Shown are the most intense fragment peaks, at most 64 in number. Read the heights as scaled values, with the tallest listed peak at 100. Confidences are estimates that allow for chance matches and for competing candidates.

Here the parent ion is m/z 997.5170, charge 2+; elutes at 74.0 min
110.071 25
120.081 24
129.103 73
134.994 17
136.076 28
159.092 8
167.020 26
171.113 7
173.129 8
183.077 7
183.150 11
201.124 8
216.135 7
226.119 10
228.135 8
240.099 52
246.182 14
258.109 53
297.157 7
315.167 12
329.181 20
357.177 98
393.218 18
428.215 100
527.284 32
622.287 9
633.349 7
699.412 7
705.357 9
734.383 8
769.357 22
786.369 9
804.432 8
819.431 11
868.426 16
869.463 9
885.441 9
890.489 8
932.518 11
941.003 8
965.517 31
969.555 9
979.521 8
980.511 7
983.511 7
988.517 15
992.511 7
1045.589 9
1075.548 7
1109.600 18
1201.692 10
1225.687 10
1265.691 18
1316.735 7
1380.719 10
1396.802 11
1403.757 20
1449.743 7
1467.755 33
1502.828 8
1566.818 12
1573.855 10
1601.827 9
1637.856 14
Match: (ac)-ASGVAVSDGVIKVFNDM(ox)KV, 0.99
PTMs: acetylation on the N-terminus and oxidation on M17; Chemical formula: C87H144N22O29S; Mass error: +0.2 ppm; Bond coverage: 14 of 18; From protein: Cofilin-1 (CFL1, P23528); Measured neutral mass: 1993.019 Da; Residues whose order the peaks leave open: S2-G3, I11-K12, N15-D16, K18-V19
Ion assignments: F immonium (120.081), int. VA (171.113), b(2)-H2O (183.077), int. GVA (228.135), b(3)-H2O (240.099), y(2) (246.182), b(3) (258.109), int. SGVA (315.167), a(4) (329.181), b(4) (357.177), y(3) (393.218), b(5) (428.215), b(6) (527.284), y(5) (622.287), y(11)++ (633.349), y(6)-CH4SO (705.357), y(13)++ (734.383), y(6) (769.357), b(9) (786.369), y(7)-CH4SO (804.432), y(15)++ (819.431), y(7) (868.426), b(10) (885.441), y(8)-CH4SO (932.518), y(18)++ (941.003), precursor-CH4SO++ (965.517), b(11)-H2O (980.511), precursor-H2O++ (988.517), y(9) (1109.600), y(11)-CH4SO (1201.692), b(13) (1225.687), y(11) (1265.691), y(12) (1380.719), y(13)-CH4SO (1403.757), y(13)-H2O (1449.743), y(13) (1467.755), y(14)-CH4SO (1502.828), y(14) (1566.818), y(15)-CH4SO (1573.855), b(16) (1601.827), y(15) (1637.856)

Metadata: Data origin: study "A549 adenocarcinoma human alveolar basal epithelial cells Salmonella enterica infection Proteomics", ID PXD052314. The study's record names Escherichia coli and Homo sapiens. Experimental condition: strain: A549; material: cells. Keep in mind that nobody digested this sample with a protease before measuring it. Run on Orbitrap Exploris 480, fragmented with HCD.